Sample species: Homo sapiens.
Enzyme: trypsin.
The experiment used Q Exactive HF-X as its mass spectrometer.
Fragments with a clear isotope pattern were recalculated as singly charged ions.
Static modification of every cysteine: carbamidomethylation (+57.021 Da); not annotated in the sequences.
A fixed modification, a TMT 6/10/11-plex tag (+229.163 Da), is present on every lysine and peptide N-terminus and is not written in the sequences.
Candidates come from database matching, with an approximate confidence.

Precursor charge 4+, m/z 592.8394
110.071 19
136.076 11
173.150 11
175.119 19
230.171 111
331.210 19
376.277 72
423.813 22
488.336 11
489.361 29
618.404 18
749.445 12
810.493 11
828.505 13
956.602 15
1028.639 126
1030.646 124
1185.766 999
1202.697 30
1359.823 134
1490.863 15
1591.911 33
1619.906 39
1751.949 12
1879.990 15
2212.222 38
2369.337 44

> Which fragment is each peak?
b6 at 1359.82, intact tag at 230.17, y1 at 376.28, b8 at 1619.91, a8 at 1591.91, y2 at 489.36, y3 at 618.40, b7 at 1490.86, b10 at 1879.99, y4 at 749.45

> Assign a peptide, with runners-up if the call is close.
KGKENDMEMEIK, probability 99%

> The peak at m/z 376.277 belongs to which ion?
Peak m/z 376.277 -> y1: the last residue (K), charge 1+.

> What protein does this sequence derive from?
ESF1 homolog (ESF1, Q9H501), residues 595 to 606.